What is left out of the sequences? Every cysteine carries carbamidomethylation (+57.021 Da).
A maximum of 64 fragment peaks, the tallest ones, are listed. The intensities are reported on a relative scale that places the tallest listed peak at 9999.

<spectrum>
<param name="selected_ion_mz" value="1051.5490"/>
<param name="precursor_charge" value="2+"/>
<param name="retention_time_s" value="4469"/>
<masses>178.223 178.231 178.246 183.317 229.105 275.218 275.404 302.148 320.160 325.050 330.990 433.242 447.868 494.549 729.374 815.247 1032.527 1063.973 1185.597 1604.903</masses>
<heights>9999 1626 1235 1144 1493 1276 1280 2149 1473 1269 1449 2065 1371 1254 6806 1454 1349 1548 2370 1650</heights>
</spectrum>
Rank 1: FTALLEEIDLDIPEELNK - very likely
Calculated monoisotopic mass: 2101.0831 Da; Matched intensity: 37%; Backbone bonds with an ion: 5 of 17; Protein match: Propane 2-monooxygenase, hydroxylase component small subunit (mimC, I7FA35); Order not fixed by the main ion series: F1-A3, L5-I8, L10-I12, P13-K18
Marked peaks: [(302.148, "b3-H2O"), (320.160, "b3"), (433.242, "b4"), (729.374, "y6"), (1032.527, "b9"), (1185.597, "y10")]

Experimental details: Sample organism: Mycolicibacterium smegmatis. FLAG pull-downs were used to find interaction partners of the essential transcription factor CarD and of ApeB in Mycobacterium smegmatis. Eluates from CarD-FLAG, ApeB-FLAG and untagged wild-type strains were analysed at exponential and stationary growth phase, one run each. Sample details: material: cells; genotype: wild type (untagged); time: stationary phase (24 h); medium: Middlebrook 7H9 with 0.2% glycerol and 0.05% Tween 80; extract: anti-FLAG immunoprecipitation eluate. The digestion used trypsin. Instrument and fragmentation method: Orbitrap Fusion Lumos, HCD.